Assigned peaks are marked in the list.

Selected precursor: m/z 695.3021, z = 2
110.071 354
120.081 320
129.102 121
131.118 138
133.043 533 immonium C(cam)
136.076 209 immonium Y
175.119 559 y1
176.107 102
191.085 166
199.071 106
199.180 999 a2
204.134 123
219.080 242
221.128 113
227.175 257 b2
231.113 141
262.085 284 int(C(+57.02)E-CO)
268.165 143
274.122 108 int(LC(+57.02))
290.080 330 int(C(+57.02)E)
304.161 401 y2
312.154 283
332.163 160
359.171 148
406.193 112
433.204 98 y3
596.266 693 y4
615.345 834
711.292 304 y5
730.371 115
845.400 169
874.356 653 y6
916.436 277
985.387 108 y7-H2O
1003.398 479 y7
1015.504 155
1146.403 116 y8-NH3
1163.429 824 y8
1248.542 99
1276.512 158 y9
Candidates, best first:
* ILC(+57.02)EYDYEER (almost certain, 99%)
Modifications: carbamidomethylation on C3
Molecular formula: C60H88N14O22S
Precursor error: -1.6 ppm
Share of listed intensity explained: 62%
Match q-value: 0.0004
Residues whose order the peaks leave open: none

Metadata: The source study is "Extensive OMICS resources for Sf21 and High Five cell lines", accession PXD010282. Species in the dataset: Spodoptera frugiperda and Trichoplusia ni. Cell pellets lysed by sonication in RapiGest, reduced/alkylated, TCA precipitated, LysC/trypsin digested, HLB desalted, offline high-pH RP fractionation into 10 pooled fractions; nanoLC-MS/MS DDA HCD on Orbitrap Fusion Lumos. Sample details: strain: Sf21; material: cells; extract: tryptic peptides, high pH reversed-phase prefractionated; method: MaxQuant Andromeda peak list, HCD FTMS. Proteins were digested with trypsin. Multiply charged fragments may be listed at their singly charged m/z, since the data were charge-deconvoluted.